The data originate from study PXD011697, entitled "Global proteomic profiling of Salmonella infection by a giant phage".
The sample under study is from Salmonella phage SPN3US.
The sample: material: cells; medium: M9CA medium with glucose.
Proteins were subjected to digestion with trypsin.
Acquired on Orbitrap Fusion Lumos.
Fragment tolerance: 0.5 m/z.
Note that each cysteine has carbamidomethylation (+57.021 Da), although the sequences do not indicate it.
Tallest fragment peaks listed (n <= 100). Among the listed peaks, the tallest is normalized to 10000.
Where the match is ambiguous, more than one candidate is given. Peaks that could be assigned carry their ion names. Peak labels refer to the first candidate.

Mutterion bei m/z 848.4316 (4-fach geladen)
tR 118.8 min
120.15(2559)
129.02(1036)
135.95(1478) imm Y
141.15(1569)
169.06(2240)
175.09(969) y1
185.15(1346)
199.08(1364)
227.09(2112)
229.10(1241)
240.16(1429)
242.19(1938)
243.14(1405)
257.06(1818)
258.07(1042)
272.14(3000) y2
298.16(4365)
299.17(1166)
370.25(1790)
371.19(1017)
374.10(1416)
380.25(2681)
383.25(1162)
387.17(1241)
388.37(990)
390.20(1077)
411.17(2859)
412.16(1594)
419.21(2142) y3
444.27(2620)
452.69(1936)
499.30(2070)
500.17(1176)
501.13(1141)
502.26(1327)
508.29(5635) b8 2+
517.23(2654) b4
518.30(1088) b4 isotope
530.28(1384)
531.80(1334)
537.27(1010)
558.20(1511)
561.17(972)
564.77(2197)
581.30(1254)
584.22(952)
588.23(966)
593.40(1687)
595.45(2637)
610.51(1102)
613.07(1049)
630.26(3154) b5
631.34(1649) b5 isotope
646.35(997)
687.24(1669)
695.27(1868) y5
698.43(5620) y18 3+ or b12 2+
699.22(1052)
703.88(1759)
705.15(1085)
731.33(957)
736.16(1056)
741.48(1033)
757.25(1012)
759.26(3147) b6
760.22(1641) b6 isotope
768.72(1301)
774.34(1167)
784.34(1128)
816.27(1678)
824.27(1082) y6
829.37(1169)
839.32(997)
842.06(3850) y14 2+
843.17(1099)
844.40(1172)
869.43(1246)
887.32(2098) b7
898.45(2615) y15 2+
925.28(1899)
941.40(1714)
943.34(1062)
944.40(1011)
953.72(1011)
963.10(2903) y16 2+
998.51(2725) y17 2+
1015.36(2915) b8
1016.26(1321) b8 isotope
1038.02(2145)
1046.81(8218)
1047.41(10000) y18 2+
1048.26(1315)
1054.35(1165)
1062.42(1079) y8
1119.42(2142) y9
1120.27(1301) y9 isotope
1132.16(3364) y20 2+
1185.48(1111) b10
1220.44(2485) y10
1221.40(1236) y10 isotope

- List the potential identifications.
  1. LQQM(+15.99)LEQQLGLPAELFESVTGHTEYLFPR, probability 0.99

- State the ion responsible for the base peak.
  m/z 1047.41 is y18 2+: the last 18 residues (PAELFESVTGHTEYLFPR), charge 2+.

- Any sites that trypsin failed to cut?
  Missed sites: 0.